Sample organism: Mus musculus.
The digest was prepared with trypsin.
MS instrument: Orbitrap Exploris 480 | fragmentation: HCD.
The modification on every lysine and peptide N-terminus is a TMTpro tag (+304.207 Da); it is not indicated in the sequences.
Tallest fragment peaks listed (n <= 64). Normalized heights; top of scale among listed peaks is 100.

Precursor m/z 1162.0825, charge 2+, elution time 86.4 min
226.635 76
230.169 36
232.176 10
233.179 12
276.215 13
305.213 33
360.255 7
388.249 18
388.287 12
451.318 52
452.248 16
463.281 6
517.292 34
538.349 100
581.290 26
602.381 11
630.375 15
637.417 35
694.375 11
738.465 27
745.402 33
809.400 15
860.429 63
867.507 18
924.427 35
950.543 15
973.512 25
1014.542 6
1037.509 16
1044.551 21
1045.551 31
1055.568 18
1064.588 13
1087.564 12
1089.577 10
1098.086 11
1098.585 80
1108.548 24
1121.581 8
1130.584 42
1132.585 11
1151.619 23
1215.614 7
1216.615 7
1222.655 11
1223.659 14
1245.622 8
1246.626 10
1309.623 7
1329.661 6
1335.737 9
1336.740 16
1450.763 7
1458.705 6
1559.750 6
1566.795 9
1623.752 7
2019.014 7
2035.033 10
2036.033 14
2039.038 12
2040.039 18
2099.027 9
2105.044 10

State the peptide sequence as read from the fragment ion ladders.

In neutral form, the 2+ precursor at m/z 1162.0825 has a mass of 2322.150 Da.

y ladder, starting at 19.018 for water plus a proton, read from the C-terminus:
y1 451.318: +432.300 = K(+304.21)
y2 538.349: +87.031 = S
y3 637.417: +99.068 = V
y4 738.465: +101.048 = T
y5 867.507: +129.042 = E
y6 1014.542: +147.035 = M(+15.99)
y8 1215.614: +201.072 = a gap, perhaps N + S
Last y ion to MH+: 1107.54 = a gap, left open

b series, N-terminal residue first, counted from a proton (1.007):
b1 452.248: +451.241 = M(+15.99) with the terminal +304.21
b2 581.290: +129.042 = E
b3 694.375: +113.085 = L/I
b4 809.400: +115.025 = D
b5 924.427: +115.027 = D
b6 1037.509: +113.082 = L/I
b7 1108.548: +71.039 = A
b9 1309.623: +201.075 = a gap, perhaps N + S

Together the steps give M(ox)ELDDLA[201.075 Da]M(ox)ETVSK, with each open stretch written as its mass. I and L are not distinguished.

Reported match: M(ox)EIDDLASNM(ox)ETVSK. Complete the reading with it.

Gap 201.075 -> SN (201.075)
The whole peptide comes to 2322.158 Da, against 2322.150 measured.

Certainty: 0.99
Peak annotations: {"451.318": "y1", "538.349": "y2", "637.417": "y3", "738.465": "y4", "867.507": "y5", "1014.542": "y6", "1215.614": "y8", "452.248": "b1", "581.290": "b2", "694.375": "b3", "809.400": "b4", "924.427": "b5", "1037.509": "b6", "1108.548": "b7", "1309.623": "b9", "950.543": "y6-CH4SO", "1064.588": "y7-CH4SO", "1151.619": "y8-CH4SO", "1222.655": "y9-CH4SO", "1335.737": "y10-CH4SO", "1450.763": "y11-CH4SO", "517.292": "b2-CH4SO", "630.375": "b3-CH4SO", "745.402": "b4-CH4SO", "860.429": "b5-CH4SO", "973.512": "b6-CH4SO", "1044.551": "b7-CH4SO", "1245.622": "b9-CH4SO", "305.213": "cleaved tag", "1216.615": "y8 M+1", "1223.659": "y9-CH4SO M+1", "1246.626": "b9-CH4SO M+1"}